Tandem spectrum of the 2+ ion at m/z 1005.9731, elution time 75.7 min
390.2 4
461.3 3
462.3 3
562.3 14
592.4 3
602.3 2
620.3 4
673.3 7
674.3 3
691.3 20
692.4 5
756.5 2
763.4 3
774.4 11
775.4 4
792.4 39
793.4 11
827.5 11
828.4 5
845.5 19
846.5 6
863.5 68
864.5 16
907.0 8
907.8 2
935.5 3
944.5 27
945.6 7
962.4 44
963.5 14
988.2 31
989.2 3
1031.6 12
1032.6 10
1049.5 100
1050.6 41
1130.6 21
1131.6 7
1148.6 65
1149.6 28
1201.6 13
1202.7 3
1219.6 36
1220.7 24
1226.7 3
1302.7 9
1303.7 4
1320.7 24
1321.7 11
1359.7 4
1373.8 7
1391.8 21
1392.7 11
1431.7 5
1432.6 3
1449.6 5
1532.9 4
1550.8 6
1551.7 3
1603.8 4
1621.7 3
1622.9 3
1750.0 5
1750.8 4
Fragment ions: 390.2 y_3 +QSR, 461.3 y_4 +A, 562.3 y_5 +T, 1049.5 y_9, 1148.6 y_10 +V, 1219.6 y_11 +A, 1391.8 y_13 +AT, 620.3 b_5, 962.4 b_9, 1449.6 b_13, 1550.8 b_14 +T, 1621.7 b_15 +A, 1750.0 b_16 +Q, 1031.6 y_9-H2O, 1373.8 y_13-H2O, 602.3 b_5-H2O, 673.3 b_6-H2O, 944.5 b_9-H2O, 1431.7 b_13-H2O, 1603.8 b_15-H2O, 592.4 a_5, 691.3 y_6 or b_6, 774.4 b_7-H2O or y_7-H2O, 792.4 y_7 or b_7, 845.5 y_8-H2O or b_8-H2O, 863.5 y_8 or b_8, 1130.6 b_10-H2O or y_10-H2O, 1201.6 b_11-H2O or y_11-H2O, 1302.7 y_12-H2O or b_12-H2O, 1320.7 y_12 or b_12, 945.6 b_9-H2O iso1, 963.5 b_9 iso1, 1050.6 y_9 iso1, 1149.6 y_10 iso1, 1220.7 y_11 iso1, 1392.7 y_13 iso1, 1432.6 b_13-H2O iso1, 1551.7 b_14 iso1, 1622.9 b_15 iso1, 1750.8 b_16 iso1
Candidate: EFEDVATAVWATETAQSR
Certainty: 99%
Chemical formula: C87H131N23O32 | Theoretical neutral mass: 2009.9330 Da | Explained intensity: 82% | Backbone bonds with an ion: 8 of 17 | Source protein: Putative multiple sugar transport system substrate-binding protein (SAMN02745229_00831, A0A1M5V1I0) | Taxon: Butyrivibrio fibrisolvens

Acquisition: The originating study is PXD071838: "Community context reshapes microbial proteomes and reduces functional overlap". Proteolysis: trypsin. Fragmentation used: CID. MS2 resolution: low (0.5 m/z tolerance).